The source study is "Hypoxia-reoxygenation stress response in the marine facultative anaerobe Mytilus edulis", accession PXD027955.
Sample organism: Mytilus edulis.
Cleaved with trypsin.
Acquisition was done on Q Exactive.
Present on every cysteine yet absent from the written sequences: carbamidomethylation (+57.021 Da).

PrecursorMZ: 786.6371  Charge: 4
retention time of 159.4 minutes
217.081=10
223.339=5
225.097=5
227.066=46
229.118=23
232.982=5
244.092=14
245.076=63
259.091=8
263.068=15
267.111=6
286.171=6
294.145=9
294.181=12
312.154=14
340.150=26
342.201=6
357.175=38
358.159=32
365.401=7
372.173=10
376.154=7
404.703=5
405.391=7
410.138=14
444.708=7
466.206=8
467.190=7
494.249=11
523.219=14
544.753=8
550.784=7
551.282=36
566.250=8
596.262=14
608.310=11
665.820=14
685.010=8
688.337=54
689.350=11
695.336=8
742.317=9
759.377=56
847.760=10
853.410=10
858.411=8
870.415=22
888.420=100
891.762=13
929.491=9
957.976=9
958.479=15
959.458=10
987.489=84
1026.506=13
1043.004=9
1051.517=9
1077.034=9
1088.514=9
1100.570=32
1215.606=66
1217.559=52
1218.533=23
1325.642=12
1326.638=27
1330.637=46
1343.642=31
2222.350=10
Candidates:
* EDLLDM[Oxidation]FIVHSIEEIQDLVEAHEQFK	confident
Modifications: oxidation on M6 | Error: +0.8 ppm | Backbone bonds with an ion: 15 of 25 | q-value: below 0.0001 | Protein: F-actin cross-linking protein (MEDL_7186, A0A8S3Q5J1) | Protein positions: 527-552 | Protein's organism: Mytilus edulis | Order taken from the database: E1-D2, M6-V9, S11-I15, E23-Q24, F25-K26
Matched peaks: 294.181: y2, 551.282: y4, 688.337: y5, 759.377: y6, 888.420: y7, 444.708: y7++, 987.489: y8, 494.249: y8++, 1100.570: y9, 550.784: y9++, 1215.606: y10, 608.310: y10++, 1343.642: y11, 957.976: y16++, 1026.506: y17++, 853.410: y21+++, 891.762: y22+++, 245.076: b2, 358.159: b3, 870.415: y7-H2O, 1325.642: y11-H2O, 1326.638: y11-NH3, 227.066: b2-H2O, 340.150: b3-H2O, 217.081: a2, 225.097: internal-HS, 229.118: internal-DL, 244.092: internal-QD, 259.091: internal-EE, 263.068: internal-DM[Oxidation], 342.201: internal-DLL, 357.175: internal-IQD, 372.173: internal-IEE, 376.154: internal-LDM[Oxidation], 410.138: internal-DM[Oxidation]F, 466.206: internal-AHEQ, 467.190: internal-EAHE, 523.219: internal-LDM[Oxidation]F, 958.479: y16++ iso1